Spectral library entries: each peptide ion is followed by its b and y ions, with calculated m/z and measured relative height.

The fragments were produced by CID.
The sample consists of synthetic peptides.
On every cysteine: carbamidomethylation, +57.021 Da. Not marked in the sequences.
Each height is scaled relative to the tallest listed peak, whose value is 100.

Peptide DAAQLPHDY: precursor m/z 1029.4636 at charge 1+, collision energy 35
386.167 2 b4
434.167 13 y3
499.251 7 b5
531.220 100 y4
596.304 1 b6
644.304 13 y5
733.363 12 b7
772.362 4 y6
843.400 9 y7
848.390 33 b8
914.437 19 y8

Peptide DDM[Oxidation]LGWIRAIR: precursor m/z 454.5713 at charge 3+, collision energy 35
231.061 8 b2
258.174 4 y4 2+
314.716 15 y5 2+
359.240 2 y3
378.097 40 b3
407.756 25 y6 2+
436.267 100 y7 2+
491.181 6 b4
492.809 57 y8 2+
548.202 3 b5
566.326 51 y9 2+
623.840 2 y10 2+

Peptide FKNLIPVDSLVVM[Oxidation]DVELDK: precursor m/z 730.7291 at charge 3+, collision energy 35
262.140 4 y2
276.171 1 b2
357.221 1 b6 2+
375.224 6 y3
433.202 2 y7 2+
464.269 1 b8 2+
482.736 10 y8 2+
503.298 3 b4
504.266 12 y4
507.785 2 b9 2+
532.271 8 y9 2+
564.327 5 b10 2+
588.813 4 y10 2+
603.335 4 y5
613.861 5 b11 2+
616.382 59 b5
632.329 3 y11 2+
663.395 9 b12 2+
689.842 3 y12 2+
713.434 21 b6
718.362 29 y6
739.376 2 y13 2+
787.903 100 y14 2+
794.426 6 b14 2+
812.503 2 b7
844.445 8 y15 2+
865.397 20 y7
900.987 3 y16 2+
908.482 14 b16 2+
927.530 4 b8
958.008 4 y17 2+
964.466 37 y8
1014.562 7 b9
1022.056 3 y18 2+
1022.537 31 b18 2+
1063.534 16 y9
1127.646 7 b10
1176.618 1 y10
1226.714 5 b11

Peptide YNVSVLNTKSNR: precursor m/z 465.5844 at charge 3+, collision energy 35
278.114 36 b2
360.193 5 y6 2+
376.194 3 y3
377.182 14 b3
416.735 21 y7 2+
466.270 1 y8 2+
504.289 1 y4
509.786 54 y9 2+
510.280 35 b9 2+
559.320 100 y10 2+
563.282 1 b5
605.337 2 y5
616.341 16 y11 2+
719.379 2 y6

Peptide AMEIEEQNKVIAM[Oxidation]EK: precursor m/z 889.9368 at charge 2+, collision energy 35
332.127 20 b3
423.191 30 y3
494.228 60 y4
574.254 10 b5
607.312 50 y5
643.326 10 b11 2+
667.835 20 y11 2+
703.297 10 b6
706.380 40 y6
724.377 60 y12 2+
788.898 40 y13 2+
831.355 10 b7
834.475 20 y7
854.418 20 y14 2+
945.398 10 b8
948.518 30 y8
1073.493 20 b9
1076.577 30 y9
1172.562 80 b10
1205.620 50 y10
1285.646 100 b11
1334.662 40 y11
1356.683 30 b12
1503.718 10 b13
1632.761 10 b14

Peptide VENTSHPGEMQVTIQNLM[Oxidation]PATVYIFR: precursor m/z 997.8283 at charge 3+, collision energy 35
322.187 2 y2
435.271 3 y3
483.774 3 y8 2+
557.292 2 y9 2+
598.335 16 y4
605.761 1 b11 2+
613.834 2 y10 2+
655.296 1 b12 2+
668.300 3 b6
670.855 1 y11 2+
697.403 14 y5
705.820 5 b13 2+
734.884 7 y12 2+
762.362 6 b14 2+
765.353 2 b7
791.427 3 y13 2+
798.451 7 y6
826.391 10 b15 2+
841.950 5 y14 2+
869.488 4 y7
883.412 13 b16 2+
891.485 3 y15 2+
939.954 37 b17 2+
951.417 4 b9
955.514 4 y16 2+
966.541 100 y8
1013.472 20 b18 2+
1021.034 2 y17 2+
1082.457 4 b10
1097.517 7 b20 2+
1113.576 37 y9
1148.041 6 b21 2+
1162.593 6 y20 2+
1197.575 7 b22 2+
1210.516 4 b11
1226.660 12 y10
1231.122 1 y21 2+
1279.107 8 b23 2+
1309.584 9 b12
1335.649 7 b24 2+
1340.703 11 y11
1382.183 2 y24 2+
1409.183 2 b25 2+
1410.632 4 b13
1468.762 9 y12
1523.716 7 b14
1581.846 1 y13
1651.774 4 b15

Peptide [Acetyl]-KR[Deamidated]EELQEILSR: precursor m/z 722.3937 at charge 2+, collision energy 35
262.151 5 y2
309.184 1 y5 2+
328.198 26 b2
373.214 3 y6 2+
375.235 21 y3
429.756 3 y7 2+
457.241 7 b3
478.738 4 b7 2+
488.319 23 y4
494.277 8 y8 2+
535.280 1 b8 2+
558.798 16 y9 2+
591.822 1 b9 2+
617.362 14 y5
635.338 6 b10 2+
637.341 1 y10 2+
699.367 100 b5
745.420 25 y6
827.426 9 b6
858.504 17 y7
956.468 9 b7
987.547 12 y8
1069.552 23 b8
1116.589 80 y9
1182.636 12 b9
1269.668 7 b10
1273.675 3 y10

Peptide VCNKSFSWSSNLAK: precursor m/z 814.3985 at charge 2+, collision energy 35
260.106 5 b2
331.234 2 y3
374.149 6 b3
403.214 4 y7 2+
445.277 4 y4
502.244 9 b4
505.232 1 b8 2+
520.264 2 y9 2+
532.309 5 y5
589.276 9 b5
619.341 22 y6
627.828 4 y11 2+
649.285 5 b11 2+
684.849 13 y12 2+
705.827 6 b12 2+
736.345 12 b6
741.346 7 b13 2+
764.864 16 y13 2+
805.420 100 y7
823.377 2 b7
892.452 28 y8
1009.456 9 b8
1039.521 35 y9
1096.488 4 b9
1126.553 62 y10
1183.520 2 b10
1254.648 10 y11
1297.563 4 b11
1368.691 10 y12
1410.647 5 b12
1481.684 6 b13

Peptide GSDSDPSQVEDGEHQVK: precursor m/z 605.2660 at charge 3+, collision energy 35
260.088 2 b3
347.120 4 b4
349.185 2 y6 2+
462.147 13 b5
520.754 1 y9 2+
628.299 2 y11 2+
676.826 100 y12 2+
734.339 16 y13 2+
777.855 42 y14 2+
784.808 3 b15 2+
835.369 70 y15 2+
941.432 1 y8

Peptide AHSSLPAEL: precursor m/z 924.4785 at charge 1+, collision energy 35
296.135 5 b3
383.167 5 b4
429.234 47 y4
496.251 100 b5
542.318 10 y5
593.304 4 b6
629.350 3 y6
664.341 15 b7
716.383 12 y7
793.384 79 b8
853.441 3 y8

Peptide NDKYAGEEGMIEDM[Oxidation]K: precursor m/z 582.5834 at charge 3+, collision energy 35
230.077 2 b2
261.121 8 b4 2+
294.148 8 y2
296.640 2 b5 2+
326.155 17 y5 2+
358.172 14 b3
389.672 9 b7 2+
391.675 8 y6 2+
409.175 20 y3
420.186 18 y7 2+
454.193 25 b8 2+
482.704 21 b9 2+
484.707 8 y8 2+
521.235 16 b4
538.218 100 y4
548.224 56 b10 2+
549.228 8 y9 2+
592.273 10 b5
604.766 45 b11 2+
613.257 9 y11 2+
649.294 7 b6
651.302 84 y5
669.288 22 b12 2+
694.789 18 y12 2+
726.801 6 b13 2+
758.837 7 y13 2+
778.337 22 b7
782.342 17 y6
800.319 17 b14 2+
816.350 10 y14 2+
839.364 14 y7
907.379 8 b8
964.401 13 b9
968.406 3 y8
1095.441 14 b10
1097.449 2 y9